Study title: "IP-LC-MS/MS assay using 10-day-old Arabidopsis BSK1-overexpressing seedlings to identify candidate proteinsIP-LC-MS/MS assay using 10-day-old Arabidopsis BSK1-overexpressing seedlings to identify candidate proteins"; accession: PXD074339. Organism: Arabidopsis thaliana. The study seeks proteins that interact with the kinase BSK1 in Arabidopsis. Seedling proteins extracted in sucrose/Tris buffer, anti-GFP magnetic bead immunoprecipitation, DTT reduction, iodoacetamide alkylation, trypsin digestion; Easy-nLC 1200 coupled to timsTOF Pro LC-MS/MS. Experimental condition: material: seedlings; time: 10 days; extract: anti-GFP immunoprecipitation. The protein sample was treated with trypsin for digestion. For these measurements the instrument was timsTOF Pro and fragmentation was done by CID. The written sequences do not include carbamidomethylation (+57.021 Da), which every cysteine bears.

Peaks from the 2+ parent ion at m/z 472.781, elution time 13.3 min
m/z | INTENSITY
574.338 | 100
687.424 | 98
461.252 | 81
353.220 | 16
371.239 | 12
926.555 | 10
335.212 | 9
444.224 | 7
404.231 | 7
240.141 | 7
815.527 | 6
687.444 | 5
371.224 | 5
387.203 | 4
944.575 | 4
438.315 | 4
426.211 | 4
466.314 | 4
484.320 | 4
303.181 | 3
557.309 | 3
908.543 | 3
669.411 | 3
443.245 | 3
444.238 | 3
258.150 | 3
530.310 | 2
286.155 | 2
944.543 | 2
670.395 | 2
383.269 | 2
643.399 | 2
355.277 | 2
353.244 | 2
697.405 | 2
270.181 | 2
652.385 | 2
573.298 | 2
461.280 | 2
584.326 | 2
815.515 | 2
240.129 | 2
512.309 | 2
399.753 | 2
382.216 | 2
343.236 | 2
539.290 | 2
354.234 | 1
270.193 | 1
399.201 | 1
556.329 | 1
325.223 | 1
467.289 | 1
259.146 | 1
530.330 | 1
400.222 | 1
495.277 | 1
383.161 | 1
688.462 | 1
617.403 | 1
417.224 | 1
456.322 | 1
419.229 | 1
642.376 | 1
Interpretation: EKLLGTGAR, 99%
Calculated mass: 943.5451 Da; Matched intensity: 80%; Bonds covered: 6 of 8; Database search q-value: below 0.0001
Fragment annotation: 240.141 = b(2)-H2O, 258.150 = b(2), 286.155 = y(3)-NH3, 303.181 = y(3), 335.212 = y(7)-H2O 2+, 343.236 = a(3), 353.220 = b(3)-H2O, 355.277 = internal KLL, 371.239 = b(3), 387.203 = y(4)-NH3, 399.753 = y(8)-NH3 2+, 404.231 = y(4), 443.245 = y(5)-H2O, 444.224 = y(5)-NH3, 456.322 = a(4), 461.252 = y(5), 466.314 = b(4)-H2O, 467.289 = b(4)-NH3, 484.320 = b(4), 556.329 = y(6)-H2O, 557.309 = y(6)-NH3, 574.338 = y(6), 669.411 = y(7)-H2O, 670.395 = y(7)-NH3, 687.424 = y(7), 815.515 = y(8)